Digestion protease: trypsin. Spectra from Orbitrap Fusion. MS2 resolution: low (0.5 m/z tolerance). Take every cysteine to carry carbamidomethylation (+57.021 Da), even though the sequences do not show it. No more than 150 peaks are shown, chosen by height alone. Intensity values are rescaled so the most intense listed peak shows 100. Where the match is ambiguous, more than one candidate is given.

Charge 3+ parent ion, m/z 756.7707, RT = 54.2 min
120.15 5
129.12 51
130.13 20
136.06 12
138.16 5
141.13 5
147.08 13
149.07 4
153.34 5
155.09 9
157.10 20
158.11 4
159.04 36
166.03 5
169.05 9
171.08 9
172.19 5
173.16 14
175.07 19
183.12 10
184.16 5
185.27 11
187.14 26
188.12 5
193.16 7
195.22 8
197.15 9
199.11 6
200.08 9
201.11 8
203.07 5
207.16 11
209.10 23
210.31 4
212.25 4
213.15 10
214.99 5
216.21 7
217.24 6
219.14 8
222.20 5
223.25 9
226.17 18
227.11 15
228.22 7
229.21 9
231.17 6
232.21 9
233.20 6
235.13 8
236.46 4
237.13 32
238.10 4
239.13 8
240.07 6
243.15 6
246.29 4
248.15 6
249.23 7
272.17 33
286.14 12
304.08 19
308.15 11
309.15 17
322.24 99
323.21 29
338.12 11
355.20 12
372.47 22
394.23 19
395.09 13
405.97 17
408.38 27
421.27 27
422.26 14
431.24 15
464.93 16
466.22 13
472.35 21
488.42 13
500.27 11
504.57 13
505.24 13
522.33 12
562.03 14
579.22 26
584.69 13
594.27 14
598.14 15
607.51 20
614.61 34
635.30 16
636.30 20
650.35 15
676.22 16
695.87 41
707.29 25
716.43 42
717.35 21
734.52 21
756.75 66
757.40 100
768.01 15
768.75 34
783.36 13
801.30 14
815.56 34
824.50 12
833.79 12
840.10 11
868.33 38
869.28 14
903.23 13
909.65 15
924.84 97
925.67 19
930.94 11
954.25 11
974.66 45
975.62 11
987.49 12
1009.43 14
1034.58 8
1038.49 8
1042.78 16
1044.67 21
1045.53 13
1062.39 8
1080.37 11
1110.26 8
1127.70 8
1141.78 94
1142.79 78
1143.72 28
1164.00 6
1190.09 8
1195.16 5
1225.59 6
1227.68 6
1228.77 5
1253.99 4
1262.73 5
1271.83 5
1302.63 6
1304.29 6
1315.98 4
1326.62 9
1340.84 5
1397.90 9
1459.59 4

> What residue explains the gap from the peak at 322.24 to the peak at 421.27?
The interval measures 99.03 and matches valine (V), residue mass 99.07.

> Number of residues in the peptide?
Number of residues: 22.

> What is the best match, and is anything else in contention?
LAHVLAEHGAKPGATVAFLIPR - 0.99

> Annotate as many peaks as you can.
175.07 → y1
272.17 → y2
193.16 → y3(2+)
716.43 → y6
815.56 → y7
987.49 → y9
1044.67 → y10
1141.78 → y11
1340.84 → y13
1397.90 → y14
868.33 → y17(2+)
924.84 → y18(2+)
1042.78 → y20(2+)
695.87 → y20(3+)
322.24 → b3
421.27 → b4
734.52 → b7
464.93 → b9(2+)
500.27 → b10(2+)
1127.70 → b11
157.10 → y1-H2O or a2
768.01 → y15(2+) or b16-H2O(2+)
120.15 → immonium F
717.35 → y6 iso1
1045.53 → y10 iso1
1142.79 → y11 iso1

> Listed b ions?
b3, b4, b7, b9, b10 and b11.

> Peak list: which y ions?
y1, y2, y3, y6, y7, y9, y10, y11, y13, y14, y17, y18 and y20.

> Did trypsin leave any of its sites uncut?
Missed cleavages: none.

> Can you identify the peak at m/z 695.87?
The peak at m/z 695.87 is the ion y20(3+), which here means the last 20 residues (HVLAEHGAKPGATVAFLIPR), charge 3+.